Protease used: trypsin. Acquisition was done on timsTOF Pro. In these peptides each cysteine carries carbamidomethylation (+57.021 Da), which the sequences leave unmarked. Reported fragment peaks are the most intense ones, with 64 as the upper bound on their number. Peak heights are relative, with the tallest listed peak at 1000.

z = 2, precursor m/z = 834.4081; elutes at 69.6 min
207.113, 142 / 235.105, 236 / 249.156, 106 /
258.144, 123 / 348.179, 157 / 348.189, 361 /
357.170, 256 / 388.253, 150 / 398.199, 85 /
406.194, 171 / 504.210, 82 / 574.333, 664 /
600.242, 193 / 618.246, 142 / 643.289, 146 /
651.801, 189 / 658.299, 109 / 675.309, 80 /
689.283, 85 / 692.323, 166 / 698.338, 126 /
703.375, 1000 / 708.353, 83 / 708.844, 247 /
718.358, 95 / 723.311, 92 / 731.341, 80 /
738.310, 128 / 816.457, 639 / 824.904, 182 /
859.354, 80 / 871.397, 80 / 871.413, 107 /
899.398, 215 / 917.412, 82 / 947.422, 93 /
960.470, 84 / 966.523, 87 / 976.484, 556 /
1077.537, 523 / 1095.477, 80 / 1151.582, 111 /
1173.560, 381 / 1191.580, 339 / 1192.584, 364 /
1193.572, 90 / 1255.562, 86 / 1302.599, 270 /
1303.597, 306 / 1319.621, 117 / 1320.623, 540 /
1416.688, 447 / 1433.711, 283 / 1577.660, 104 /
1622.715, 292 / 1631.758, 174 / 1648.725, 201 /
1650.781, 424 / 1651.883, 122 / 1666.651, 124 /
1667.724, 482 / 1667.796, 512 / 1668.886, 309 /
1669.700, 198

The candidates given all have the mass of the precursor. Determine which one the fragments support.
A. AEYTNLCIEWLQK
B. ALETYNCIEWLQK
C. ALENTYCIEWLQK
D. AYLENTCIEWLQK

D

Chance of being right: 99%
Labelled peaks:
m/z 207.11: a2+
m/z 235.11: b2+
m/z 258.14: y2-NH3+
m/z 348.19: b3+
m/z 388.25: y3+
m/z 406.19: internal-YLE
m/z 504.21: internal-TCIE
m/z 574.33: y4+
m/z 692.32: b6+
m/z 703.38: y5+
m/z 708.35: y11-H2O++
m/z 708.84: y11-NH3++
m/z 816.46: y6+
m/z 947.42: b8-H2O+
m/z 976.48: y7+
m/z 1077.54: y8+
m/z 1173.56: y9-H2O+
m/z 1191.58: y9+
m/z 1192.58: y9+ M+1
m/z 1302.60: y10-H2O+
m/z 1303.60: y10-NH3+
m/z 1320.62: y10+
m/z 1416.69: y11-NH3+
m/z 1433.71: y11+
m/z 1667.80: parent+